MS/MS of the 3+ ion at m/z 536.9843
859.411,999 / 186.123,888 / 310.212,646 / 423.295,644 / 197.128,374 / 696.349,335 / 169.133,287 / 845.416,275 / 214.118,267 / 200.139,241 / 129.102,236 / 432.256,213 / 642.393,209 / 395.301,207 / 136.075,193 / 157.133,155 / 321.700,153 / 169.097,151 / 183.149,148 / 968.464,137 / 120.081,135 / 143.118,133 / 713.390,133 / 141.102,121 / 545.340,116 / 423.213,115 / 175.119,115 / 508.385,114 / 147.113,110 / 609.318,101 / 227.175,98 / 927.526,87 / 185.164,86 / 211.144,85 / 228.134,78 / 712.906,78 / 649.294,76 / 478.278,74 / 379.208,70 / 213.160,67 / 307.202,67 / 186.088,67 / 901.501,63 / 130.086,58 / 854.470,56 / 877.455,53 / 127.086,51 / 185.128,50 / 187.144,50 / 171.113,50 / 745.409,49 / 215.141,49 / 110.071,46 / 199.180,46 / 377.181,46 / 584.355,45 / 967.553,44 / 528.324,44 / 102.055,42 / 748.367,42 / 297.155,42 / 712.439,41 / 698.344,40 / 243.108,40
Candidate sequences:
1. ANGVVLKGDIPIGISR (confidence 90%)
Precursor error: -3.0 ppm
Backbone bonds with an ion: 8 of 15
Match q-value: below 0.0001
Precursor neutral mass: 1607.931 Da
Order not shown by the fragments: A1-N2, V4-K7, G8-D9, G13-S15
Matched peaks:
175.119	y1
432.256	y4
545.340	y5
642.393	y6
321.700	y6^2
927.526	y9
712.439	y14^2
186.088	b2
243.108	b3
854.470	b9
967.553	b10
Probable co-eluting peptide: NVYSMVGFR, charge 2, m/z 536.76; its peaks: b2 214.118, b3 377.181, y3 379.208, y4 478.278, y5 609.318, y6 696.349, y7 859.411

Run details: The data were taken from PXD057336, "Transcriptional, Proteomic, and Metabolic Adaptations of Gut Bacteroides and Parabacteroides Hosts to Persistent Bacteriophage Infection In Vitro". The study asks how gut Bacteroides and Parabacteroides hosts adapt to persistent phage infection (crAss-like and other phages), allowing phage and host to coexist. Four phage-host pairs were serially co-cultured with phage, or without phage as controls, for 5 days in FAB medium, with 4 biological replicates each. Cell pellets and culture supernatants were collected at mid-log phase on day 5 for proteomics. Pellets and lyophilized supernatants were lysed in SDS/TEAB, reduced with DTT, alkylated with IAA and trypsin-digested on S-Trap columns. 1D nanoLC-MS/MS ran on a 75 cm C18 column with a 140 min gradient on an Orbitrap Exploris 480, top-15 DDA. The peptides come from proteins digested with trypsin. Data were collected with HCD fragmentation on Orbitrap Exploris 480.